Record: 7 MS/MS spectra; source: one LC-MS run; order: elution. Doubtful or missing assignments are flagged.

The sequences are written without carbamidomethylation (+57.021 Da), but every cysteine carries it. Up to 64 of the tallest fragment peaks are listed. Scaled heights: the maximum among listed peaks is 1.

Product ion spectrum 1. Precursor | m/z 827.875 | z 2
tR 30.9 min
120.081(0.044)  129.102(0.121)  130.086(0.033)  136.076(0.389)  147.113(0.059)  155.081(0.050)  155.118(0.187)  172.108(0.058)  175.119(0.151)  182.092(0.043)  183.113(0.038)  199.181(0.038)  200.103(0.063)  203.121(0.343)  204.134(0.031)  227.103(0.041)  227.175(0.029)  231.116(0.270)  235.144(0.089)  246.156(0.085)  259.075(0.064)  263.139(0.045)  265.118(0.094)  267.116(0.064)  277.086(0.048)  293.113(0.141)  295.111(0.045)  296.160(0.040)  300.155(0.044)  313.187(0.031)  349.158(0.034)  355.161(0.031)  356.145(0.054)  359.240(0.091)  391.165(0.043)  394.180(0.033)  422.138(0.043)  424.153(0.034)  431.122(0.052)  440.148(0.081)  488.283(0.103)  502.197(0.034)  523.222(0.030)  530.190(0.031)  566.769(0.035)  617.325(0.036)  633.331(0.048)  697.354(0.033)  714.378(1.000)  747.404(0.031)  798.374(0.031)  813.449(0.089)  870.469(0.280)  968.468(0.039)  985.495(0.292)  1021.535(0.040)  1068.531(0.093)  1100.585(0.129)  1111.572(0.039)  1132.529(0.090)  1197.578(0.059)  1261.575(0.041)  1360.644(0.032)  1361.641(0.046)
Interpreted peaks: none
Likeliest peptide: unknown

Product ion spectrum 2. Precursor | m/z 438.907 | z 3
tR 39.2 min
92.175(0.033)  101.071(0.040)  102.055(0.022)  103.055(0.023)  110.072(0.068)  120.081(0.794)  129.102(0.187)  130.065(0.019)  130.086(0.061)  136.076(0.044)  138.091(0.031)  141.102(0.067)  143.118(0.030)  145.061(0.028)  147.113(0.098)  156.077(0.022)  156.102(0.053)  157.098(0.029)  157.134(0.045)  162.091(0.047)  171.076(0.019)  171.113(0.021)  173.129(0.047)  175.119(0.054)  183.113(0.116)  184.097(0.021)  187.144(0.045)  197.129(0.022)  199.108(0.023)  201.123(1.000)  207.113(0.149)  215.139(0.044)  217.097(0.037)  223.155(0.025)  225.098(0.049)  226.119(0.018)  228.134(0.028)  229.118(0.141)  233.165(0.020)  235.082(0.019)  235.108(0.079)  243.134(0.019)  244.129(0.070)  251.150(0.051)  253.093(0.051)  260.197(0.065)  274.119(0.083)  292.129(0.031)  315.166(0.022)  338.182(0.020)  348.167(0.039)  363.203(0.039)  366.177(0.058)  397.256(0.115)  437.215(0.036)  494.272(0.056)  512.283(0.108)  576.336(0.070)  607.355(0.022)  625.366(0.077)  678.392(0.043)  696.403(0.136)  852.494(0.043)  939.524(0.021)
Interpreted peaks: none
Likeliest peptide: unknown

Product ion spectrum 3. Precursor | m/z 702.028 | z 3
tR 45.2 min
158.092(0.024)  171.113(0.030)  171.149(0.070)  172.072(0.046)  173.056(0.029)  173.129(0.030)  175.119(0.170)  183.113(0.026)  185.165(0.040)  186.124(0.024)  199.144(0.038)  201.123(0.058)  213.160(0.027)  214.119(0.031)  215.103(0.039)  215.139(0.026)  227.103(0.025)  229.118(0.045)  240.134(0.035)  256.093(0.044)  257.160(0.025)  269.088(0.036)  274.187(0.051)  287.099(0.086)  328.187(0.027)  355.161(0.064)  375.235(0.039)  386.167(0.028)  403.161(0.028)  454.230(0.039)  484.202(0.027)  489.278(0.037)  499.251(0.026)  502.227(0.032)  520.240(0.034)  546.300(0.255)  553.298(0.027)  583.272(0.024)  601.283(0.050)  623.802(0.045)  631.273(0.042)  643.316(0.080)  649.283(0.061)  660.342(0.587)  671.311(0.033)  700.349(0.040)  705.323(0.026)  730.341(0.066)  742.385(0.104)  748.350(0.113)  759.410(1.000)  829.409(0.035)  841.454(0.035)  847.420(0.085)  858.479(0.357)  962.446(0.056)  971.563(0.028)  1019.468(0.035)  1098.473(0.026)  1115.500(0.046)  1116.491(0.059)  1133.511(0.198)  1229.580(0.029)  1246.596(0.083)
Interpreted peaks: none
Likeliest peptide: no reliable match

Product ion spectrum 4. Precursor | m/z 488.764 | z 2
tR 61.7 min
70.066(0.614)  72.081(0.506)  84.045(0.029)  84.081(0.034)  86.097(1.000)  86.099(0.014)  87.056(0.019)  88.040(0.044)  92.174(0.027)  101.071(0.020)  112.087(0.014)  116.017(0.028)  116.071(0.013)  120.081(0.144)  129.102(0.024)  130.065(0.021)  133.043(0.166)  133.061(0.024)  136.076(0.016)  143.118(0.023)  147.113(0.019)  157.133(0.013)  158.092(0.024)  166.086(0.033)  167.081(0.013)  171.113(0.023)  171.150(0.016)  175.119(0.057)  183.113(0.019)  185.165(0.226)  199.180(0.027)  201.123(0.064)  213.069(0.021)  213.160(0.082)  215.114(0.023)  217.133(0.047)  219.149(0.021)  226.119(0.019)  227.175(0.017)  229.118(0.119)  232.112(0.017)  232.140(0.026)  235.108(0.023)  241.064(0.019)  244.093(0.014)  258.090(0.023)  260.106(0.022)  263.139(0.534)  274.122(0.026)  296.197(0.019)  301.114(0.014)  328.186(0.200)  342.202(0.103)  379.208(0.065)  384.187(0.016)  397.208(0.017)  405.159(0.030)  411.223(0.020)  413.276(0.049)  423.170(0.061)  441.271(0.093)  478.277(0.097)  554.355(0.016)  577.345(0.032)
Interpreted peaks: none
Likeliest peptide: unidentified

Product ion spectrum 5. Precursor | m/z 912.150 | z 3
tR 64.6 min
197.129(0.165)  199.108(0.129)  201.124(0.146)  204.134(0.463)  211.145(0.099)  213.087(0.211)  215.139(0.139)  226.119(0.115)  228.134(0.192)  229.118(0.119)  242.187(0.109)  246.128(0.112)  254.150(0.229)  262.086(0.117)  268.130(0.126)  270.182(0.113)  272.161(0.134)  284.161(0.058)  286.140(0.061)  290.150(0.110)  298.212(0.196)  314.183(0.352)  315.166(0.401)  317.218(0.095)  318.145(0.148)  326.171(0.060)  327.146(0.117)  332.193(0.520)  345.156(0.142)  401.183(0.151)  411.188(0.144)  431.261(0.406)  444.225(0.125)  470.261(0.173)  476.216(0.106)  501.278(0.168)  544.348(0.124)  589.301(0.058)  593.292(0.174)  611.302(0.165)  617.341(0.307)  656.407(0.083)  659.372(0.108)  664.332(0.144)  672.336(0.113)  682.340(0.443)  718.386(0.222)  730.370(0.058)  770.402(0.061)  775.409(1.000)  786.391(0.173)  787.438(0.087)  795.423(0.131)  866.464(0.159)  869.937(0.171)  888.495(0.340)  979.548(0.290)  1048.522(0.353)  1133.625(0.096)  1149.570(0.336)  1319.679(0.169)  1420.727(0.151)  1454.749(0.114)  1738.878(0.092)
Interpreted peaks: none
Likeliest peptide: unknown

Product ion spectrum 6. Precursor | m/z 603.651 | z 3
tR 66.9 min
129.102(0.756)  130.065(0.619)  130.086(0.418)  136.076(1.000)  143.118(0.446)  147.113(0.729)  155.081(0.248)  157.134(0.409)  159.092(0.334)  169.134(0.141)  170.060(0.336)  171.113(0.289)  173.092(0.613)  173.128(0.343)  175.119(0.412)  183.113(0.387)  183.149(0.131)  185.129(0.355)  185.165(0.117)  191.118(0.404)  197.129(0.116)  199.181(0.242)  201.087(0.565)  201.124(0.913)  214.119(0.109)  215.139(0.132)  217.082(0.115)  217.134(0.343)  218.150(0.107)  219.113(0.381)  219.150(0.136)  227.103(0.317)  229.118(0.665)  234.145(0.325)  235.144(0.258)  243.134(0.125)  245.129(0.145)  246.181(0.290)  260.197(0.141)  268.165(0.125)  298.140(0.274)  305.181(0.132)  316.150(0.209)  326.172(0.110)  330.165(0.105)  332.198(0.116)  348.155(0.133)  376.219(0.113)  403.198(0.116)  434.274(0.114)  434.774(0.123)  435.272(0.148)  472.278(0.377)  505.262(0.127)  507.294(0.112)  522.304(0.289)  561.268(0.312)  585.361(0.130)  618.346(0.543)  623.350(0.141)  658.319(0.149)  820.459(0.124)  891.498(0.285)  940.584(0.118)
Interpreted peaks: none
Likeliest peptide: no confident match

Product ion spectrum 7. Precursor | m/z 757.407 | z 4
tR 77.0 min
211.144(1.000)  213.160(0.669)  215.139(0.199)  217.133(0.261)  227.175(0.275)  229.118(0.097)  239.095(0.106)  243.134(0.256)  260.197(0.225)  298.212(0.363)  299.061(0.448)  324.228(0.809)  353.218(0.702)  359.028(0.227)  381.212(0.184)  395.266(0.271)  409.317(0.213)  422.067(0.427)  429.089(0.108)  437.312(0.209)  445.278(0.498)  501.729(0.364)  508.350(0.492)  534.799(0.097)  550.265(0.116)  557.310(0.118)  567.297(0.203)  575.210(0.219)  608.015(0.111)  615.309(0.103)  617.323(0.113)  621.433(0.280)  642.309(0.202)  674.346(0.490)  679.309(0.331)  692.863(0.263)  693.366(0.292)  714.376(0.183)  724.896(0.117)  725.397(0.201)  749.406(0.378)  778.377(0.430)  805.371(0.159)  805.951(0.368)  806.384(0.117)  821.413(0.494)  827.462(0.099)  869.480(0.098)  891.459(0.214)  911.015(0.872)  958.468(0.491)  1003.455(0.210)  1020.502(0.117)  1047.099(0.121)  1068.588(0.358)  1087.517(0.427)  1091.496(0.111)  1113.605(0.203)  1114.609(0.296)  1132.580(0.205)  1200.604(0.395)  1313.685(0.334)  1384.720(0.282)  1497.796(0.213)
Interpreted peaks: none
Likeliest peptide: none found

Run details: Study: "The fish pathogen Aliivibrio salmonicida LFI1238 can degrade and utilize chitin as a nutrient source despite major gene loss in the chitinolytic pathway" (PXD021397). The sample under study is from Aliivibrio salmonicida LFI1238. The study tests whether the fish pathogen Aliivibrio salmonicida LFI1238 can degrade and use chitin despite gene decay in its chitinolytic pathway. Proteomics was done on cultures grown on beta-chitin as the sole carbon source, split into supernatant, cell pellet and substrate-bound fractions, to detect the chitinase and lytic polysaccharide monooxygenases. Enzyme: trypsin. How were the spectra acquired? On Q Exactive, using HCD.